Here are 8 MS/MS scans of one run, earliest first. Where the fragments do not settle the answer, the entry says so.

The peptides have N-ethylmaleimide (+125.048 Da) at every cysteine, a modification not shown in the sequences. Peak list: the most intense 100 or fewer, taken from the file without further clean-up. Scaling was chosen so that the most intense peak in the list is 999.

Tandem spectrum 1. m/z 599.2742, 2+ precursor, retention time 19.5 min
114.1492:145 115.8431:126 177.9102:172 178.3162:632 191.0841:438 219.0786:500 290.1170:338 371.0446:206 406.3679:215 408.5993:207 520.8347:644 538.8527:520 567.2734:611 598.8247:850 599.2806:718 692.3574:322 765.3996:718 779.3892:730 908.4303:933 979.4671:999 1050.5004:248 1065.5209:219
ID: M(ox)AAESDTTSIR, 0.99
Fragment annotation: {"692.36": "y6", "779.39": "y7", "908.43": "y8", "979.47": "y9", "1050.50": "y10", "219.08": "b2", "290.12": "b3", "191.08": "a2", "567.27": "parent-CH4SO²⁺"}

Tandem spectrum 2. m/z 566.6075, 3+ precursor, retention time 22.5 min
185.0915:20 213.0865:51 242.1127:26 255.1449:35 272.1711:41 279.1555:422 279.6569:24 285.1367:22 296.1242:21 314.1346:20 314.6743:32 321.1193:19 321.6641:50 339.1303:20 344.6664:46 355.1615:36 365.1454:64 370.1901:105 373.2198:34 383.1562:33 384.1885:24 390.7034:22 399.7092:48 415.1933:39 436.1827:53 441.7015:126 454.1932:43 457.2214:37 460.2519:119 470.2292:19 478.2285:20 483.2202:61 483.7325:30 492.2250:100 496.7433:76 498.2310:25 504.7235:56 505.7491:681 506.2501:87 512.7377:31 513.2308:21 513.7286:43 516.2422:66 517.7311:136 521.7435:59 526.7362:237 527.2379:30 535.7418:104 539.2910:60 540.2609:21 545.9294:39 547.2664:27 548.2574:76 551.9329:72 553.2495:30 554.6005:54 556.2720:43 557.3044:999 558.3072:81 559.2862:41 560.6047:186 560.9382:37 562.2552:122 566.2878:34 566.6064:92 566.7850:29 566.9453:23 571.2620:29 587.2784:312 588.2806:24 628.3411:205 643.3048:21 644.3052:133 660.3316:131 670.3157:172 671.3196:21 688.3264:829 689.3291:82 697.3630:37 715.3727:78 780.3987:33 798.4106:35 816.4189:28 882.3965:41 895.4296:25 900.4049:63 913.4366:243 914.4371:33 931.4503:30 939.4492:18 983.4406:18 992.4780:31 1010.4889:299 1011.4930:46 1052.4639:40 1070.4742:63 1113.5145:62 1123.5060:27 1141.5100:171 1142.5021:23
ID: REETATPDT(-h2o)SAPSTPR, 0.65 or REETATPD(-h2o)TSAPSTPR, 0.20
Same sequence; the site is what is uncertain.
Fragment annotation under the best match: {"272.17": "y2", "373.22": "y3", "460.25": "y4", "557.30": "y5", "279.16": "y5²⁺", "628.34": "y6", "314.67": "y6²⁺", "715.37": "y7", "798.41": "y8", "399.71": "y8²⁺", "913.44": "y9", "457.22": "y9²⁺", "1010.49": "y10", "505.75": "y10²⁺", "556.27": "y11²⁺", "415.19": "b3", "516.24": "b4", "587.28": "b5", "688.33": "b6", "344.67": "b6²⁺", "900.40": "b8", "983.44": "b9", "492.23": "b9²⁺", "1070.47": "b10", "535.74": "b10²⁺", "1141.51": "b11", "571.26": "b11²⁺", "255.14": "y2-NH3", "539.29": "y5-H2O", "697.36": "y7-H2O", "780.40": "y8-H2O", "390.70": "y8-H2O²⁺", "895.43": "y9-H2O", "992.48": "y10-H2O", "496.74": "y10-H2O²⁺", "547.27": "y11-H2O²⁺", "498.23": "b4-H2O", "285.14": "b5-H2O²⁺", "670.32": "b6-H2O", "384.19": "b7-H2O²⁺", "882.40": "b8-H2O", "441.70": "b8-H2O²⁺", "483.22": "b9-H2O²⁺", "1052.46": "b10-H2O", "526.74": "b10-H2O²⁺", "1123.51": "b11-H2O", "562.26": "b11-H2O²⁺", "559.29": "a5", "660.33": "a6", "1113.51": "a11", "560.60": "parent-H2O³⁺", "566.61": "parent³⁺", "185.09": "internal-PS", "213.09": "internal-PD", "242.11": "internal-T(-h2o)SA", "296.12": "internal-PDT(-h2o)", "314.13": "internal-TPD", "383.16": "internal-PDT(-h2o)S", "454.19": "internal-PDT(-h2o)SA", "279.66": "y5²⁺ iso1", "506.25": "y10²⁺ iso1", "527.24": "b10-H2O²⁺ iso1", "558.31": "y5 iso1", "560.94": "parent-H2O³⁺ iso1", "566.95": "parent³⁺ iso1", "588.28": "b5 iso1", "671.32": "b6-H2O iso1", "689.33": "b6 iso1", "914.44": "y9 iso1", "1011.49": "y10 iso1"}

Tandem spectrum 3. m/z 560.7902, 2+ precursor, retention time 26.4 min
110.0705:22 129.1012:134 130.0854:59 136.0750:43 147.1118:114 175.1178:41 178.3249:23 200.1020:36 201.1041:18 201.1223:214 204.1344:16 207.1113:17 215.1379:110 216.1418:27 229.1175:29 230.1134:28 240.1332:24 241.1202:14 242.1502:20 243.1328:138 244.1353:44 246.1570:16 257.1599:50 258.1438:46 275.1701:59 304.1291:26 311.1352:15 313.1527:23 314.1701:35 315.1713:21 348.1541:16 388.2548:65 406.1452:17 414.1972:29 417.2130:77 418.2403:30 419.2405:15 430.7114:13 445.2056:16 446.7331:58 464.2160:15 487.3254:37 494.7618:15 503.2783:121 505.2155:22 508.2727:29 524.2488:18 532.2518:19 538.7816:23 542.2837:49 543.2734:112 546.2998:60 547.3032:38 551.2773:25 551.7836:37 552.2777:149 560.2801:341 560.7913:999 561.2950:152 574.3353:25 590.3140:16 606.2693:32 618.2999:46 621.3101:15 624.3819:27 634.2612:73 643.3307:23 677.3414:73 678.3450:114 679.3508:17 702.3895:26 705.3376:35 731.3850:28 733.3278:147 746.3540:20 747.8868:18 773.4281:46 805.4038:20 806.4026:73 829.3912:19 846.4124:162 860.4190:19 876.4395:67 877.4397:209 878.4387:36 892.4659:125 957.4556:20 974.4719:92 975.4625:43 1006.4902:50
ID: DLN(-nh3)GNHVIQK, 0.35 or DLNGN(-nh3)HVIQK, 0.35 or something unlisted, 0.30
Same sequence; the site is what is uncertain.
Fragment annotation under the best match: {"147.11": "y1", "275.17": "y2", "388.25": "y3", "487.33": "y4", "624.38": "y5", "892.47": "y8", "446.73": "y8²⁺", "503.28": "y9²⁺", "229.12": "b2", "634.26": "b6", "733.33": "b7", "846.41": "b8", "974.47": "b9", "129.10": "y1-H2O", "130.09": "y1-NH3", "257.16": "y2-H2O", "258.14": "y2-NH3", "494.76": "y9-NH3²⁺", "829.39": "b8-NH3", "957.46": "b9-NH3", "201.12": "a2", "705.34": "a7", "551.78": "parent-H2O²⁺", "552.28": "parent-NH3²⁺", "560.79": "parent²⁺", "242.15": "internal-IQ", "406.15": "internal-N(-nh3)GNH", "110.07": "immonium H", "561.30": "parent²⁺ iso1"}

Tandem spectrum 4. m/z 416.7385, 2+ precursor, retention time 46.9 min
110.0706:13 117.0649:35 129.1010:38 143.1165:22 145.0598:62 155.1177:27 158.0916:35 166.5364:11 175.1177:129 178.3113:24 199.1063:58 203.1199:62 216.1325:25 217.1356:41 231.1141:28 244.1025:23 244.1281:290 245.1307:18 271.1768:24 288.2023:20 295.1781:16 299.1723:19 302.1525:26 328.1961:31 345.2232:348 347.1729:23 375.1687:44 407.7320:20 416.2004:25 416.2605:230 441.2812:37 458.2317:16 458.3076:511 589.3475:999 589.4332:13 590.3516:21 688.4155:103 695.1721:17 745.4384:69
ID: SGVMIGIR, 0.99
Taxon: Rhodotorula toruloides
Fragment annotation: {"175.12": "y1", "288.20": "y2", "345.22": "y3", "458.31": "y4", "589.35": "y5", "295.18": "y5²⁺", "688.42": "y6", "745.44": "y7", "145.06": "b2", "244.13": "b3", "375.17": "b4", "158.09": "y1-NH3", "271.18": "y2-NH3", "328.20": "y3-NH3", "441.28": "y4-NH3", "117.06": "a2", "216.13": "a3", "347.17": "a4", "407.73": "parent-H2O²⁺", "203.12": "internal-VM-CO", "217.14": "internal-MI-CO", "231.11": "internal-VM", "245.13": "internal-MI", "302.15": "internal-MIG", "590.35": "y5 iso1"}

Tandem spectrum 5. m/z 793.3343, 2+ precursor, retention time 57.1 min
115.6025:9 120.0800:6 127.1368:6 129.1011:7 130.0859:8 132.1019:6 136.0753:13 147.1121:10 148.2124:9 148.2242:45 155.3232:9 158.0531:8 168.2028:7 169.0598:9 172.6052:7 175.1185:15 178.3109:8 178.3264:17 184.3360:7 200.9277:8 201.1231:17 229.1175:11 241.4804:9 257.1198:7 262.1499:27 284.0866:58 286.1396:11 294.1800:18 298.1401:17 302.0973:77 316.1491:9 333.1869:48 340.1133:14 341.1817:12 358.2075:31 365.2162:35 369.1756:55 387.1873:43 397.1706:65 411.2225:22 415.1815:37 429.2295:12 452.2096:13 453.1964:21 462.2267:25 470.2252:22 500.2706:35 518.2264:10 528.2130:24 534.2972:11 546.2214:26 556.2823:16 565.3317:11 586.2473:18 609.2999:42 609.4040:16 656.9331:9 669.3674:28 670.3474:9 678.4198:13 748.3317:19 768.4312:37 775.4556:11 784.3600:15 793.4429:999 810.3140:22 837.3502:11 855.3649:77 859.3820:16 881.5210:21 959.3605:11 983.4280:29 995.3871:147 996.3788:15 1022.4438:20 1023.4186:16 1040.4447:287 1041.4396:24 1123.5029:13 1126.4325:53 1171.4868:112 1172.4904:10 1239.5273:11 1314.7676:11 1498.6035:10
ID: EGDLM(ox)GQCFEASR as its M+2 isotope, 0.90
Fragment annotation: {"175.12": "y1", "262.15": "y2", "333.19": "y3", "462.23": "y4", "609.30": "y5", "837.35": "y6", "302.10": "b3", "415.18": "b4", "169.06": "b2-H2O", "284.09": "b3-H2O", "397.17": "b4-H2O", "387.19": "a4", "286.14": "internal-GDL", "120.08": "immonium F"}

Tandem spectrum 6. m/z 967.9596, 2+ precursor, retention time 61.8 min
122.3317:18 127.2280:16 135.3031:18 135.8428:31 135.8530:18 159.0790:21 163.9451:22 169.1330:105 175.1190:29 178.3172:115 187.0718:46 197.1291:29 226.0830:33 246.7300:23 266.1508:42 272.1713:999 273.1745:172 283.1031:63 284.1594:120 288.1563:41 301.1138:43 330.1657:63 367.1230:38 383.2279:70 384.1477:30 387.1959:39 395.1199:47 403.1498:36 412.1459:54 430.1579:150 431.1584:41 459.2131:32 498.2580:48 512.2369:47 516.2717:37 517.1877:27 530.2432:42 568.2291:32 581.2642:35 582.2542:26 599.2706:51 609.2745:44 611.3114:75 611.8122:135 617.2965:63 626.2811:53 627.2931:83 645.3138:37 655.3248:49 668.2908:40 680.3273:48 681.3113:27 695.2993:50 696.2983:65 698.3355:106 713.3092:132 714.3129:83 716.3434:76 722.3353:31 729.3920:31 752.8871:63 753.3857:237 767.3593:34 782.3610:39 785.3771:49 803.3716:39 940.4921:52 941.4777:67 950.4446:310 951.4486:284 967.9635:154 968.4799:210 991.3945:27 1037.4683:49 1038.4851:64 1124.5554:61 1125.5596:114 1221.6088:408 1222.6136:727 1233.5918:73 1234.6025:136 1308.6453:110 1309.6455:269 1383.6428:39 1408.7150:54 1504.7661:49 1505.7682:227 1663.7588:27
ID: ENGEPVSPPSPDEVLDPR as its M+1 isotope, 0.99
Fragment annotation: {"175.12": "y1", "272.17": "y2", "387.20": "y3", "1124.56": "y10", "1221.61": "y11", "611.31": "y11²⁺", "1308.65": "y12", "1504.77": "y14", "752.89": "y14²⁺", "301.11": "b3", "430.16": "b4", "626.28": "b6", "713.31": "b7", "226.08": "b2-H2O", "283.10": "b3-H2O", "412.15": "b4-H2O", "695.30": "b7-H2O", "266.15": "internal-PVS-H2O", "284.16": "internal-PVS", "273.17": "y2 iso1", "431.16": "b4 iso1", "611.81": "y11²⁺ iso1", "696.30": "b7-H2O iso1", "714.31": "b7 iso1", "753.39": "y14²⁺ iso1", "1125.56": "y10 iso1", "1222.61": "y11 iso1", "1309.65": "y12 iso1", "1505.77": "y14 iso1"}

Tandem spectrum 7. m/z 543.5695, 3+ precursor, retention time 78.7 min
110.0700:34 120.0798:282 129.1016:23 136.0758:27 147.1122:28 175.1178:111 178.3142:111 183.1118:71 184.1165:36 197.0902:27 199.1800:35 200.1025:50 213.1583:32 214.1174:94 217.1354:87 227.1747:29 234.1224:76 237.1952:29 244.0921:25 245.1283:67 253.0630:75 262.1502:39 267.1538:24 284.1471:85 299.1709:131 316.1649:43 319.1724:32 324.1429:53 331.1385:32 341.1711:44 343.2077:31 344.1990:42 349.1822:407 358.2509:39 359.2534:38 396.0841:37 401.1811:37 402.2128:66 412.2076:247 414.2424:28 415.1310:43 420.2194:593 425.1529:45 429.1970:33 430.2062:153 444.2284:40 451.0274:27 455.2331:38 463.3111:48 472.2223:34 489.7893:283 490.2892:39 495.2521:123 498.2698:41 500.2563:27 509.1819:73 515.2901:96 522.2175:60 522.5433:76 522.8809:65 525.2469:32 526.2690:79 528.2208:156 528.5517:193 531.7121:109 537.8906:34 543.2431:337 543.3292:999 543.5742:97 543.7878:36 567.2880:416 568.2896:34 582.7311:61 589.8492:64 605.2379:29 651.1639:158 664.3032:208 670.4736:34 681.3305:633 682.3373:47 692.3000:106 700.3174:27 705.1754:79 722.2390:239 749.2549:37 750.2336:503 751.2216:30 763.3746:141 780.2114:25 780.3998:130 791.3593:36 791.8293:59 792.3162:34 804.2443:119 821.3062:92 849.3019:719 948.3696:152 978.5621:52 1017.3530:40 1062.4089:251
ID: CPDADVVVNFASSR + an aluminium ion in place of three protons (+23.958 Da) (site open), 0.90
Fragment annotation: {"175.12": "y1", "262.15": "y2", "349.18": "y3", "420.22": "y4", "567.29": "y5", "284.15": "y5²⁺", "681.33": "y6", "341.17": "y6²⁺", "780.40": "y7", "651.16": "b5", "750.23": "b6", "849.30": "b7", "948.37": "b8", "1062.41": "b9", "402.21": "y4-H2O", "664.30": "y6-NH3", "763.37": "y7-NH3", "722.24": "a6", "821.31": "a7", "537.89": "parent-NH3³⁺", "214.12": "internal-VN", "120.08": "immonium F", "568.29": "y5 iso1", "682.34": "y6 iso1"}

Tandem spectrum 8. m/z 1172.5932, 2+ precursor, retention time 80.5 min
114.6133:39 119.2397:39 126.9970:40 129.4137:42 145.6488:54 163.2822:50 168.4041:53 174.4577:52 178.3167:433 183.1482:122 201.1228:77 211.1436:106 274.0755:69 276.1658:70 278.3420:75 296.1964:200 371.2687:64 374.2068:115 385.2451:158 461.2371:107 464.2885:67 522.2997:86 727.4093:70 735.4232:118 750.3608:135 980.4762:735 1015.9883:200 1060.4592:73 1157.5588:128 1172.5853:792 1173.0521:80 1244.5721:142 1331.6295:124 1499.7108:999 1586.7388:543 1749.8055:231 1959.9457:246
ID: ISIAPIYSPASSGSYDNVFVTR, 0.99
Fragment annotation: {"276.17": "y2", "522.30": "y4", "735.42": "y6", "1157.56": "y10", "1244.57": "y11", "1331.63": "y12", "1499.71": "y14", "750.36": "y14²⁺", "1586.74": "y15", "1749.81": "y16", "1959.95": "y18", "980.48": "y18²⁺", "1015.99": "y19²⁺", "201.12": "b2", "385.25": "b4", "296.20": "b3-H2O", "464.29": "b5-H2O", "1172.59": "parent²⁺", "183.15": "internal-PI-CO", "211.14": "internal-PI", "374.21": "internal-PIY", "461.24": "internal-PIYS"}

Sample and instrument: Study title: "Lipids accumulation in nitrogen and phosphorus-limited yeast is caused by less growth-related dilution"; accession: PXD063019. Species listed for the study: Yarrowia lipolytica and Rhodotorula toruloides. The sample: strain: IFO0880; material: cells; method: label-free data-dependent acquisition, Orbitrap Fusion Lumos. Proteins were subjected to digestion with trypsin. Fragmentation by HCD.